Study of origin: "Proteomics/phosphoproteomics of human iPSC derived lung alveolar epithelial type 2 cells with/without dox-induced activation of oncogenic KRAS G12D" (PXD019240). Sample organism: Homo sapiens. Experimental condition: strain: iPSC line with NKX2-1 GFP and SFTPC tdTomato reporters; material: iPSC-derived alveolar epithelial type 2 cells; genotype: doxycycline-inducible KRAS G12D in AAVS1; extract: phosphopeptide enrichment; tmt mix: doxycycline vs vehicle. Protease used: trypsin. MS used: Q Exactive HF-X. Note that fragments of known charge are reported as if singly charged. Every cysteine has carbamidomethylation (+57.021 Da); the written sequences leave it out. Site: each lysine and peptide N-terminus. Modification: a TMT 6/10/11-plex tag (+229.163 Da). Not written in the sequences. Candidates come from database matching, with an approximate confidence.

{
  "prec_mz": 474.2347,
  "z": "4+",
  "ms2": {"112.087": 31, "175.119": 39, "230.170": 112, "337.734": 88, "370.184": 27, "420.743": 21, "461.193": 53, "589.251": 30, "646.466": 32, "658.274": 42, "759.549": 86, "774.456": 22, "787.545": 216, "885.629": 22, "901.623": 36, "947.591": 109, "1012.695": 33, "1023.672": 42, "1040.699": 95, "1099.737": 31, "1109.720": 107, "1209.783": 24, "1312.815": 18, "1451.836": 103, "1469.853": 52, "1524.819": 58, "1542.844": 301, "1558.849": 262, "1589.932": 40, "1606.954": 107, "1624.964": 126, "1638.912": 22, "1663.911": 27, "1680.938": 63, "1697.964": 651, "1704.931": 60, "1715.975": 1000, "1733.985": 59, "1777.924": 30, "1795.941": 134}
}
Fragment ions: 112.087 [imm. R-NH3], 175.119 [y1], 230.170 [tag ion], 337.734 [b2++], 461.193 [y4-H3PO4], 589.251 [y5-H3PO4], 646.466 [a2], 759.549 [a3], 787.545 [b3], 1023.672 [b5-NH3], 1040.699 [b5], 1109.720 [b6-H3PO4]
Hits:
1) SKIPRS(+79.97)QGCS(+79.97)R (prob. 0.99)
Elemental formula: C66[13C]8H132N22[15N]2O27P2S
Precursor error: -0.1 ppm
Cleavages seen: 4 of 10
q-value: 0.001
Measured neutral mass: 1892.910 Da
Order not shown by the fragments: S1-K2, P4-R5, S6-S10